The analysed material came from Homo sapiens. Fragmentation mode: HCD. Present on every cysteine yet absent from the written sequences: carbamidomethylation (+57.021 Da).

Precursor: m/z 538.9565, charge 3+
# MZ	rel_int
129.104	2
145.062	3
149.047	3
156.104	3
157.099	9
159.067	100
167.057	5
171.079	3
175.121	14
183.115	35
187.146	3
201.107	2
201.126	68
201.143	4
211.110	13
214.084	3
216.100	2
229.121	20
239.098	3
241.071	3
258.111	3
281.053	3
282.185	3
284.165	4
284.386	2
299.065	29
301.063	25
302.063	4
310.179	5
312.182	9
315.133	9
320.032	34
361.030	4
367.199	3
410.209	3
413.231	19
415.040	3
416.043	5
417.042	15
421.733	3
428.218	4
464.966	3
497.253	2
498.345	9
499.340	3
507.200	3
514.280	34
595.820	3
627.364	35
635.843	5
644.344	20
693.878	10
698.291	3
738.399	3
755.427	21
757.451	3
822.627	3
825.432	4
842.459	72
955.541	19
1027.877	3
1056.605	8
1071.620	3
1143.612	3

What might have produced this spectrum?
1. EVVGSSTLSQLTTHR (prob. 99%)

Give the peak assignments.
* 175.121 = y1
* 312.182 = y2
* 413.231 = y3
* 514.280 = y4
* 627.364 = y5
* 755.427 = y6
* 842.459 = y7
* 421.733 = y7 2+
* 955.541 = y8
* 644.344 = y12 2+
* 693.878 = y13 2+
* 229.121 = b2
* 497.253 = y4-NH3
* 738.399 = y6-NH3
* 825.432 = y7-NH3
* 211.110 = b2-H2O
* 310.179 = b3-H2O
* 367.199 = b4-H2O
* 201.126 = a2
* 129.104 = internal VG-CO
* 145.062 = internal GS
* 157.099 = internal VG
* 216.100 = internal SQ

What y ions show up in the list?
y1, y2, y3, y4, y5, y6, y7, y8, y12 and y13.

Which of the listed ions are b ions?
b2.

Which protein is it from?
Cyclic AMP-responsive element-binding protein 5 (CREB5, Q02930), residues 487 to 501.

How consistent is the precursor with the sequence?
That is an error of +6.4 ppm, since the calculated m/z is 538.9530.